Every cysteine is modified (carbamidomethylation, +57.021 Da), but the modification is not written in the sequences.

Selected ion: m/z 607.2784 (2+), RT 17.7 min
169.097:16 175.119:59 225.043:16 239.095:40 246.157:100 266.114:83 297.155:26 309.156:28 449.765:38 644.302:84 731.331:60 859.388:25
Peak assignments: y1 +R (175.119), y2 +A (246.157), y6 (644.302), y7 +S (731.331), y8 +Q (859.388), b3-H2O (266.114), int(PA) (169.097), int(PAQ) (297.155)
Best match: EGPAQSPGEDAR
Estimated confidence: 90%
Other possibilities: none
Modified residues: none
Observed mass: 1212.542 Da
Residues the ladder does not order: E1-A4, P7-D10

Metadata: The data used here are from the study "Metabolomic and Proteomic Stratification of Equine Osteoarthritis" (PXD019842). The biological source of the sample is Equus caballus. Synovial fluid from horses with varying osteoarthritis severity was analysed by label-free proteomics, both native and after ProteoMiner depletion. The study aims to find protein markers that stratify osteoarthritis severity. Recorded for this sample: material: synovial fluid; extract: native (no depletion). The proteins had been digested by trypsin. The mass spectrometer used for acquisition was Q Exactive.